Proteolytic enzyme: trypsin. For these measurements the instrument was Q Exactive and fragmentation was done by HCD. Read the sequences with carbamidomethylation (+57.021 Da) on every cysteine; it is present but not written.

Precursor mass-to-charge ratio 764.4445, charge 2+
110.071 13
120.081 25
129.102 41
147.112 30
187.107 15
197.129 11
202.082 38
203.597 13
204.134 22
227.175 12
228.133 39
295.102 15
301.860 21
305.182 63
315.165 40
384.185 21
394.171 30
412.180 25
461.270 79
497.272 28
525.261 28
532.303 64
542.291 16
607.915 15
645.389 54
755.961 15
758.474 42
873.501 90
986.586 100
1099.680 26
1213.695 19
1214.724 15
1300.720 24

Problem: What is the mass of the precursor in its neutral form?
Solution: Applying (m/z − 1.00728) × 2 yields 1526.874 Da.

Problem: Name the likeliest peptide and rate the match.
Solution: AGVSNLLDILAGVTGK (secure, 99%)

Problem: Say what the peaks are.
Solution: 986.59 -> y10+, 873.50 -> y9+, 461.27 -> y5+, 532.30 -> y6+, 305.18 -> y3+, 645.39 -> y7+, 758.47 -> y8+, 129.10 -> y1-H2O+, 315.17 -> b4+, 228.13 -> b3+, 202.08 -> internal SN, 147.11 -> y1+, 525.26 -> b6-NH3+, 1099.68 -> y11+, 412.18 -> b5-NH3+, 204.13 -> y2+, 542.29 -> b6+, 187.11 -> y2-NH3+, 227.18 -> internal LL

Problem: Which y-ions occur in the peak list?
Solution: y1, y2, y3, y5, y6, y7, y8, y9, y10 and y11.

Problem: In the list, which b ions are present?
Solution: b3, b4 and b6.

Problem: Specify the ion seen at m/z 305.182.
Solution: At m/z 305.182 the ion is y3+, which denotes the last 3 residues (TGK), charge 1+.